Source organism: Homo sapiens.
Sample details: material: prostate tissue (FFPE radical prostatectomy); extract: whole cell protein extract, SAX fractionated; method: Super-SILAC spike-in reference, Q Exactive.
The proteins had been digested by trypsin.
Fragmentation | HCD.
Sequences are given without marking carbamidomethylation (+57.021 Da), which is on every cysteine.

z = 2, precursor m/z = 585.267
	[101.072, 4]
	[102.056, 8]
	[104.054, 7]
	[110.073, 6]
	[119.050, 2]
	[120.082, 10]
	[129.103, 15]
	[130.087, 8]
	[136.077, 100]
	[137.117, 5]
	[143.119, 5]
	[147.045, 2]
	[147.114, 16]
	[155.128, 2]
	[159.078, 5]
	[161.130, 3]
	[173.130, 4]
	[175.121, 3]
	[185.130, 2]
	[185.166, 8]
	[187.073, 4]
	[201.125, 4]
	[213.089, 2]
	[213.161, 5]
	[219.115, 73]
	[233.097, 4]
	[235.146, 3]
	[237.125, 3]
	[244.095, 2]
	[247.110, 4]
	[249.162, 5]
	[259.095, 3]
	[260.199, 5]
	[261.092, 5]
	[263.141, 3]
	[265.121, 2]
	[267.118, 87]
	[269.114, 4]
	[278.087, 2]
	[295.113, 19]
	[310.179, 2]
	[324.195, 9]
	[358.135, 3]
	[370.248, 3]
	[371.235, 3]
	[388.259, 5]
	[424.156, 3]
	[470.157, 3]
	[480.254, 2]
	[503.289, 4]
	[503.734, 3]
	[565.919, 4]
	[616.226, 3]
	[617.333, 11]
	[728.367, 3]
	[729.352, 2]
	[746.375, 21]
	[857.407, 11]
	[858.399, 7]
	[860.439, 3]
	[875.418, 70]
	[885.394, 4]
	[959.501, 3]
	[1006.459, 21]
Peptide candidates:
#1 YMEENDQLK (probable)
Mods: none; Elemental formula: C49H76N12O19S; Matched intensity: 68%; Backbone bonds with an ion: 8 of 8; Neutral mass: 1168.519 Da; Order not shown by the fragments: none
Ions assigned:
* 136.08 = immonium Y
* 267.12 = a2
* 875.42 = y7
* 1006.46 = y8
* 746.38 = y6
* 295.11 = b2
* 147.11 = y1
* 129.10 = y1-H2O
* 857.41 = y7-H2O
* 617.33 = y5
* 102.06 = immonium E
* 130.09 = y1-NH3
* 858.40 = y7-NH3
* 104.05 = immonium M
* 388.26 = y3
* 260.20 = y2
* 261.09 = internal ME
* 503.29 = y4
* 101.07 = immonium Q
* 233.10 = internal ME-CO
* 503.73 = y8 2+
* 424.16 = b3
* 371.24 = y3-NH3
* 728.37 = y6-H2O
* 370.25 = y3-H2O
* 259.10 = internal EE
* 244.10 = internal EN
* 729.35 = y6-NH3